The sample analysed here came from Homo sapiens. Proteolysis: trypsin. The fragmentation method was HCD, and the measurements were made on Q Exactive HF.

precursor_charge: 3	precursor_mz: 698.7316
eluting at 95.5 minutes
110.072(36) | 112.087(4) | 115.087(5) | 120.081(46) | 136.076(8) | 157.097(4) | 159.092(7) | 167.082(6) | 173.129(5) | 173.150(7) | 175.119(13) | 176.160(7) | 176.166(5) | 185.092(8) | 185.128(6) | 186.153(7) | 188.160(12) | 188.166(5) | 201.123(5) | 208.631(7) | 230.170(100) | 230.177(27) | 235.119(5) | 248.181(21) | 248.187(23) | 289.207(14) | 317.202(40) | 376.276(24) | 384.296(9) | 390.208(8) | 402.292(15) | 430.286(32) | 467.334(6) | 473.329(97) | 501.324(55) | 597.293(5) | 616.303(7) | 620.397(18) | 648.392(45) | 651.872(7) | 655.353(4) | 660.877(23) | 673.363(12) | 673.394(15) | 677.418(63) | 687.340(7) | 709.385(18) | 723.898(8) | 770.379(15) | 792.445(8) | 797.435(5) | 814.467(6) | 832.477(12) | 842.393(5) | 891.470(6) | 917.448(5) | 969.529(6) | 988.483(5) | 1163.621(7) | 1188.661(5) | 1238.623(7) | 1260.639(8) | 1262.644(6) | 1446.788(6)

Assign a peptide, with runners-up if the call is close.
1) [+229.1629]-SIAFPSIGSGRN[+0.9840]GFPK[+229.1629] (very high, 99%)

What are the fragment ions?
230.170 (intact tag), 473.329 (y(2)+), 677.418 (y(4)+), 501.324 (b(3)+), 120.081 (Imm-F), 648.392 (b(4)+), 317.202 (b(1)+), 430.286 (b(2)+), 376.276 (y(1)+), 709.385 (b(12)++), 620.397 (y(3)+), 402.292 (a(2)+), 289.207 (a(1)+), 832.477 (b(6)+), 792.445 (y(5)+), 185.092 (int PS), 723.898 (y(12)++), 651.872 (b(11)++), 1446.788 (y(12)+), 167.082 (int PS-H2O), 814.467 (b(6)-H2O+), 185.128 (int IA), 173.129 (int SI-CO), 201.123 (int SI), 797.435 (y(13)++), 157.097 (int PS-CO), 112.087 (Imm-R-NH3)

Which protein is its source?
Core histone macro-H2A.1 (MACROH2A1, O75367), residues 305 to 320.

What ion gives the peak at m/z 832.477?
m/z 832.477 is labelled b(6)+, which refers to the first 6 residues (SIAFPS), charge 1+.